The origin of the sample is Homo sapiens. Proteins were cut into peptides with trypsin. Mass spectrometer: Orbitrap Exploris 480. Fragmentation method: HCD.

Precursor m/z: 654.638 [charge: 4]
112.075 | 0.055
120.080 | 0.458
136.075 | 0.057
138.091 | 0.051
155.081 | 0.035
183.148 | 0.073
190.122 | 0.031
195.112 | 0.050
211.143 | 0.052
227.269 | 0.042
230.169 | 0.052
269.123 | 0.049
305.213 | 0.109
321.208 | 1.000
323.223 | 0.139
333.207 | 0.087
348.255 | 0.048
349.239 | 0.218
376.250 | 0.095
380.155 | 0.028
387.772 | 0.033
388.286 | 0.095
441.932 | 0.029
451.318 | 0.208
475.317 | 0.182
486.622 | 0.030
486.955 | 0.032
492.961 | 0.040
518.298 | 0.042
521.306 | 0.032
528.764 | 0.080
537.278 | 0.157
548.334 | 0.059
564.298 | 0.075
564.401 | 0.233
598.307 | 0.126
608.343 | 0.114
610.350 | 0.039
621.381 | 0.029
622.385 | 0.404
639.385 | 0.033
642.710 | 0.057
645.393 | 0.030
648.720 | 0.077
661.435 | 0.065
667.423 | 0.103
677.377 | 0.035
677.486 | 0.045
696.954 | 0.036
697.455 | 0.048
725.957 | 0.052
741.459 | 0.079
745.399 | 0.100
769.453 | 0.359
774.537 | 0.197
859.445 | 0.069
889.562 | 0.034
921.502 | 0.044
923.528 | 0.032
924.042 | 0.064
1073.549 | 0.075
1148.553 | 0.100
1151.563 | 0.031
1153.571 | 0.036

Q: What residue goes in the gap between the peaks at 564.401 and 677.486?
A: Observed 113.085, residue mass 113.084, matched to leucine or isoleucine (L/I).

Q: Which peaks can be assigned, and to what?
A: y1 at 451.318, y2 at 564.401, y3 at 677.486, y4 at 774.537, y4^2 at 387.772, y5 at 889.562, y6^2 at 661.435, y7^2 at 725.957, y11^2 at 924.042, b1 at 376.250, b2 at 475.317, b3 at 622.385, b4 at 769.453, b6 at 923.528, b11^2 at 921.502, a1 at 348.255, a4 at 741.459, int. PGN at 269.123, int. EK[TMTpro]D at 677.377, Imm-F at 120.080, whole tag at 305.213

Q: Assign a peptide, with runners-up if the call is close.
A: [TMTpro]-AVFFPGNQEK[TMTpro]DPLLK[TMTpro] - almost certain

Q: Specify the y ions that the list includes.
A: y1, y2, y3, y4, y5, y6, y7 and y11.

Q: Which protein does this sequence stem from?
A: Transmembrane glycoprotein NMB (GPNMB, Q14956), residues 550 to 564.

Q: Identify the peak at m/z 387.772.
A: The ion y4^2 gives the peak at m/z 387.772; it corresponds to the last 4 residues (PLLK), charge 2+.

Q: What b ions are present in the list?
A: b1, b2, b3, b4, b6 and b11.